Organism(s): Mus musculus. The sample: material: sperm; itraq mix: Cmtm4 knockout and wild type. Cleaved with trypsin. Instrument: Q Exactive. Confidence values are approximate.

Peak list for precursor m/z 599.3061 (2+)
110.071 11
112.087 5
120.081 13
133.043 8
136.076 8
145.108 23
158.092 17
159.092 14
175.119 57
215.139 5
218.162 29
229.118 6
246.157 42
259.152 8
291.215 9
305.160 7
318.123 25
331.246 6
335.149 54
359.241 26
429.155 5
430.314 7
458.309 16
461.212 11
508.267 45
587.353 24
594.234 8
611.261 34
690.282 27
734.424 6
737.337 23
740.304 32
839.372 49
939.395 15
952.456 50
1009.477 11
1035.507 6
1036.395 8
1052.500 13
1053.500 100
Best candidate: [+144.1021]-TIVEFEC[+57.0215]R, 99%
PTMs: an iTRAQ 4-plex tag on the N-terminus and carbamidomethylation on C7; Monoisotopic mass: 1196.5981 Da; Share of listed intensity explained: 62%; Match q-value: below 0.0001; Stretches of unproven order: none
Peak identities:
* 112.087 = immonium R-NH3
* 120.081 = immonium F
* 133.043 = immonium C(cam)
* 145.108 = whole tag
* 158.092 = y1-NH3
* 175.119 = y1
* 218.162 = a1
* 229.118 = int(VE)
* 246.157 = b1
* 318.123 = y2-NH3
* 331.246 = a2
* 335.149 = y2
* 359.241 = b2
* 430.314 = a3
* 458.309 = b3
* 587.353 = b4
* 594.234 = y4-NH3
* 611.261 = y4
* 734.424 = b5
* 740.304 = y5
* 839.372 = y6
* 952.456 = y7